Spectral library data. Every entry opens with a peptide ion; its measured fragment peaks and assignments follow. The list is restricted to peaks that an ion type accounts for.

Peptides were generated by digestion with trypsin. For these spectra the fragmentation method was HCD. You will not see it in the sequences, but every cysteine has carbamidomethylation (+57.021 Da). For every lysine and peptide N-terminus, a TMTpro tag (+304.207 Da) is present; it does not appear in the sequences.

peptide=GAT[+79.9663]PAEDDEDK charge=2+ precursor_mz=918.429
305.212	8	cleaved tag
362.233	10	b1
405.275	4	a2
433.270	9	b2
451.317	28	y1
516.307	73	b3-H3PO4
566.344	6	y2
614.285	3	b3
684.396	3	b5-H3PO4
695.385	11	y3
810.411	12	y4
813.438	3	b6-H3PO4
869.438	100	prec-H3PO4++
909.422	3	prec-H2O++
925.437	6	y5
928.462	3	b7-H3PO4
1036.466	3	y6-H2O
1043.487	5	b8-H3PO4
1054.480	6	y6
1125.516	3	y7
1204.556	5	y8-H2O
1222.568	56	y8
1287.561	10	b10-H3PO4
Posterior probability: 0.99